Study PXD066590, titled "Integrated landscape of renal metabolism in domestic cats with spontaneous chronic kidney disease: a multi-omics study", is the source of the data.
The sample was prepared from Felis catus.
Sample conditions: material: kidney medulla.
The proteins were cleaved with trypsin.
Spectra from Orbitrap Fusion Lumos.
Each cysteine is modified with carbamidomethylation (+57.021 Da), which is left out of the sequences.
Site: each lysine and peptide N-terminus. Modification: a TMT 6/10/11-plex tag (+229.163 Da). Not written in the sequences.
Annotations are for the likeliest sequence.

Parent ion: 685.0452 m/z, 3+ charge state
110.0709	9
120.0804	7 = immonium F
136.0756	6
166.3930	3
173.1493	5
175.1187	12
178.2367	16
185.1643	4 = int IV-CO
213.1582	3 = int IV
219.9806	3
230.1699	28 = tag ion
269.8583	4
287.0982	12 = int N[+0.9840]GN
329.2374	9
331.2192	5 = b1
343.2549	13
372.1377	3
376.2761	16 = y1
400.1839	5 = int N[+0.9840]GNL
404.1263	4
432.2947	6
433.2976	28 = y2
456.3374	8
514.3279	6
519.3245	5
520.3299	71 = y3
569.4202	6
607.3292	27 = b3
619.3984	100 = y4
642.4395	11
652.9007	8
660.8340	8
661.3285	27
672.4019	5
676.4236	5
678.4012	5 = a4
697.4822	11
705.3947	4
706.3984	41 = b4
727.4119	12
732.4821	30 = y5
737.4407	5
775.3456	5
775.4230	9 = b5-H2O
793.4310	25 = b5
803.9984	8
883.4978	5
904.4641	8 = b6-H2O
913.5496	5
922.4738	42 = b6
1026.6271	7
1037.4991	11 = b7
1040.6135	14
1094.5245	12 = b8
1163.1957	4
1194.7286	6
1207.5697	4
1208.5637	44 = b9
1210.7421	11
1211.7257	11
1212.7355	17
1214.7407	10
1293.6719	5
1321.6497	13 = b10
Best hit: TFEVSEN[+0.9840]GNLIVSGK (0.99)
Monoisotopic mass: 2052.1145 Da
Mass error: -0.3 ppm
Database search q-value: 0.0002
Taxon: Felis catus
Measured neutral mass: 2052.114 Da